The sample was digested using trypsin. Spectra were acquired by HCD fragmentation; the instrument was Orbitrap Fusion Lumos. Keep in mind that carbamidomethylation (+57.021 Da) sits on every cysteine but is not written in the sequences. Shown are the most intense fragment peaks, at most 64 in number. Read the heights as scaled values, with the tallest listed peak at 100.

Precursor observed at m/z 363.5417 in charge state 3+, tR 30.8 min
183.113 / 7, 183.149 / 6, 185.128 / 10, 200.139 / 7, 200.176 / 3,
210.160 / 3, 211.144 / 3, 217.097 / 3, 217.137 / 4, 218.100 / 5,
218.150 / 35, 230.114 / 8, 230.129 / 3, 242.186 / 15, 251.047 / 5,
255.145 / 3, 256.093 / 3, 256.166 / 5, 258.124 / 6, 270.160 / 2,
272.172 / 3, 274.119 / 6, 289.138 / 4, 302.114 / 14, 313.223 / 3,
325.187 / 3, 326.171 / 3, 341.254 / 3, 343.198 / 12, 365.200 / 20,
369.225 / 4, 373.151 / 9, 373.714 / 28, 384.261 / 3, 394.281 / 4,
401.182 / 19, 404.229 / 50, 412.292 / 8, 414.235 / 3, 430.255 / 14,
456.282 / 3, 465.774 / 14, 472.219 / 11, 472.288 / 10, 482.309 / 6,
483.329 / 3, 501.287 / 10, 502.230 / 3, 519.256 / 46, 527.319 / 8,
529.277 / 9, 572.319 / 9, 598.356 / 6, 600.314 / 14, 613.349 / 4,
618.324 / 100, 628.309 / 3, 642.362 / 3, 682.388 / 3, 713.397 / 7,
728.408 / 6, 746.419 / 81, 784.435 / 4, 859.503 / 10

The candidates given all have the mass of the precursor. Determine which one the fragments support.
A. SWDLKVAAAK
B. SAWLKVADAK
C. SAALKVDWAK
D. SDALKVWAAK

The answer is C.

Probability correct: 99%
Fragment assignments: 185.128 (int. AL); 200.139 (y2-H2O); 218.150 (y2); 230.114 (b3); 230.129 (int. WA-CO); 242.186 (int. LK); 256.166 (int. AAL); 258.124 (int. WA); 274.119 (int. DW-CO); 302.114 (int. DW); 313.223 (int. ALK); 325.187 (b4-H2O); 341.254 (int. LKV); 343.198 (b4); 365.200 (y6-NH3²⁺); 373.151 (int. DWA); 373.714 (y6²⁺); 384.261 (int. AALK); 401.182 (int. VDW); 404.229 (y3); 412.292 (int. ALKV); 430.255 (y7²⁺); 456.282 (int. LKVD); 465.774 (y8²⁺); 472.219 (int. VDWA); 501.287 (y9²⁺); 502.230 (y4-NH3); 519.256 (y4); 529.277 (int. KVDW); 600.314 (y5-H2O); 618.324 (y5); 728.408 (y6-H2O); 746.419 (y6); 859.503 (y7)